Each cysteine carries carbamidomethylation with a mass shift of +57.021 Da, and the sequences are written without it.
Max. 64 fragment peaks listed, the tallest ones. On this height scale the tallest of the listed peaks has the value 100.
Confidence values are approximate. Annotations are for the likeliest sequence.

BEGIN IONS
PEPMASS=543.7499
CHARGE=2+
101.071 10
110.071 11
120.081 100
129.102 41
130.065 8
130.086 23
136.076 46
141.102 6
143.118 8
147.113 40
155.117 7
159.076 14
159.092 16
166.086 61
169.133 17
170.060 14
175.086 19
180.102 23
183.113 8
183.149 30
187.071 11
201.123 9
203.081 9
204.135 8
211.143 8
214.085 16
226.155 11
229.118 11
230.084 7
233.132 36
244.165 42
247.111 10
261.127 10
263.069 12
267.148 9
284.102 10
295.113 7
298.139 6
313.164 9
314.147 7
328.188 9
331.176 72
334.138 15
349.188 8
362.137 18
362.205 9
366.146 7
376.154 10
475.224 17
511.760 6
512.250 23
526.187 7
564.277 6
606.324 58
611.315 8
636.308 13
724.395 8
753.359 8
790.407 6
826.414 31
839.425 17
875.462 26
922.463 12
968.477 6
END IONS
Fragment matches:
m/z 120.081: immonium F
m/z 129.102: y1-H2O
m/z 130.086: y1-NH3
m/z 147.113: y1
m/z 159.076: a2
m/z 187.071: b2
m/z 204.135: y2
m/z 334.138: b3
m/z 362.205: y4
m/z 366.146: int(AFM[Oxidation])
m/z 606.324: y6
m/z 753.359: y7
Peptide: DAFM[Oxidation]PFSAGK
Certainty: high
Modifications: oxidation on M4
Molecular formula: C49H71N11O15S
Precursor error: +0.1 ppm
Observed mass: 1085.485 Da
Order not fixed by the main ion series: D1-A2, P5-F6, S7-A8

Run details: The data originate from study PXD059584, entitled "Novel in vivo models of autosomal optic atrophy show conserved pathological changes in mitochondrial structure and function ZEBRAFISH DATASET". Organism: Danio rerio. The sample: material: larval heads. Proteins were proteolysed with trypsin. Recorded on Q Exactive. Note that fragments of known charge are reported as if singly charged.